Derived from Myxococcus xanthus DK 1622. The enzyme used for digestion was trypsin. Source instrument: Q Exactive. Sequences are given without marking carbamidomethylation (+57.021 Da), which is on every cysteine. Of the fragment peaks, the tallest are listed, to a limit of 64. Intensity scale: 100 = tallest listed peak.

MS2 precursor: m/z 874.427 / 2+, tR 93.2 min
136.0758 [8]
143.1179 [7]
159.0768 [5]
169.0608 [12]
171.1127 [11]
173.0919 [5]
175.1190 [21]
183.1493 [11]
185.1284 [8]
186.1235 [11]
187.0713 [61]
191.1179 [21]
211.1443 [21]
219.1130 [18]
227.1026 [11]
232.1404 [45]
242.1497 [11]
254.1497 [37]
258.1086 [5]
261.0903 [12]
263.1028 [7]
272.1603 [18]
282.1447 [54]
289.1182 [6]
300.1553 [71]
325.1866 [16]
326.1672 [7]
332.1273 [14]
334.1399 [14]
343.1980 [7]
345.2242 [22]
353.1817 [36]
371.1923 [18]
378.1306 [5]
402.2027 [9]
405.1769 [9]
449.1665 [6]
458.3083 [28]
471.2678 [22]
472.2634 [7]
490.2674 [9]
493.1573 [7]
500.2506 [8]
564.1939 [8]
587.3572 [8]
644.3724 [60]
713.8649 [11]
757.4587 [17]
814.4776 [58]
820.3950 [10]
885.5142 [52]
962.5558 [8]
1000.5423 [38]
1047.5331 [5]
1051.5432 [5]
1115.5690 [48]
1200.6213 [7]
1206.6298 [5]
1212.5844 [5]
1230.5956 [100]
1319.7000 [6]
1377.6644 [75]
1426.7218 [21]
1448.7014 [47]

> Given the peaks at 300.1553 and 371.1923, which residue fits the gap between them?
The difference is 71.0370, which corresponds to alanine (A), residue mass 71.0371.

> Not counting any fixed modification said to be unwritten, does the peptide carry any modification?
Negative.

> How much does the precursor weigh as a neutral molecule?
The calculation (m/z − 1.00728) × 2 returns 1746.839 Da.

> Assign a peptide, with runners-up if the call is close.
EGIAFDDDAGLGELLGR
Certainty: 99%
Other contenders: none close

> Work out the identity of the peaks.
- y1, 175.1190
- y2, 232.1404
- y3, 345.2242
- y4, 458.3083
- y5, 587.3572
- y6, 644.3724
- y7, 757.4587
- y8, 814.4776
- y9, 885.5142
- y10, 1000.5423
- y11, 1115.5690
- y12, 1230.5956
- y13, 1377.6644
- y14, 1448.7014
- b2, 187.0713
- b3, 300.1553
- b4, 371.1923
- y12-H2O, 1212.5844
- b2-H2O, 169.0608
- b3-H2O, 282.1447
- b4-H2O, 353.1817
- b5-H2O, 500.2506
- a2, 159.0768
- a3, 272.1603
- a4, 343.1980
- int. GI-CO, 143.1179
- int. GI, 171.1127
- int. IA, 185.1284
- int. AF-CO, 191.1179
- int. AF, 219.1130
- int. GIA, 242.1497
- int. FD, 263.1028
- int. AFD, 334.1399
- int. FDD, 378.1306
- int. AFDD, 449.1665
- int. FDDD, 493.1573

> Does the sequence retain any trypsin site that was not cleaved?
Zero.

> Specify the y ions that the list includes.
y1, y2, y3, y4, y5, y6, y7, y8, y9, y10, y11, y12, y13 and y14.

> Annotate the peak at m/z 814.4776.
It is y8 at m/z 814.4776: the last 8 residues (GLGELLGR), charge 1+.